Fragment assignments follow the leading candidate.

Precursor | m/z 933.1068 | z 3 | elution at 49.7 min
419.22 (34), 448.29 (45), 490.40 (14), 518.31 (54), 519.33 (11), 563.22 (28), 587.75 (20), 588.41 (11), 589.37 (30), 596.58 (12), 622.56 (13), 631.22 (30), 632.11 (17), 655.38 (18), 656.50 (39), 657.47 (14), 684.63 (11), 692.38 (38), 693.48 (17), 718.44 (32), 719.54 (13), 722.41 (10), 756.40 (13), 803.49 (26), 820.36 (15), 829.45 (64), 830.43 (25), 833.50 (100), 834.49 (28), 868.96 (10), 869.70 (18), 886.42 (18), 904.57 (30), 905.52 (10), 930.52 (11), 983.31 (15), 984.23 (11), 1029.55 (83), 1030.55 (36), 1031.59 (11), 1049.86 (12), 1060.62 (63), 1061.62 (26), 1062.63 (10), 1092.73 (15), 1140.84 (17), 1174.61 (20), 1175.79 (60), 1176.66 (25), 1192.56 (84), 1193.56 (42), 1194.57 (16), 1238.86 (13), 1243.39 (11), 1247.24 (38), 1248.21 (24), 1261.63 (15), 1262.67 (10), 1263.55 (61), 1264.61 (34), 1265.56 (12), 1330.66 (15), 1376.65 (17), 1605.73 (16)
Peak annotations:
ion	m/z
b1	419.22
y3	448.29
a2	490.40
b2	518.31
b2 13C	519.33
y4	563.22
b3	589.37
y5	692.38
y5 13C	693.48
b4	718.44
b4 13C	719.54
b12++ or y13-H2O++	803.49
y6	829.45
y6 13C	830.43
b5	833.50
b5 13C	834.49
y14++	869.70
a6	904.57
y7	930.52
y16++	983.31
y8	1029.55
y8 13C	1030.55
b7	1060.62
b7 13C	1061.62
y19++	1140.84
b8	1174.61
b18++	1175.79
y9	1192.56
y9 13C	1193.56
b9	1261.63
b9 13C	1262.67
y10	1263.55
y10 13C	1264.61
y11	1376.65
b12 or y13-H2O	1605.73
Peptide matches:
1) (+304.21)-NVAEDVQNSC(+57.02)LAYVTHEDIC(+57.02)R (0.99)
Explained intensity: 72%; Bonds covered: 17 of 20

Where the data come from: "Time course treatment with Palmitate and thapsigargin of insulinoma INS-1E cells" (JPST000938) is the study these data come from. Taxonomy: Rattus rattus. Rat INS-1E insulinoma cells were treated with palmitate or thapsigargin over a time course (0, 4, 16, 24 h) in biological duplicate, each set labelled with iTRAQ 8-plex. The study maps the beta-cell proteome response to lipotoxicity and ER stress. Recorded for this sample: material: INS-1E insulinoma cells; strain: INS-1E. Cleavage enzyme: trypsin. Run on LTQ Orbitrap Velos, fragmented with CID. Low-resolution MS/MS; allow 0.5 m/z on fragment masses.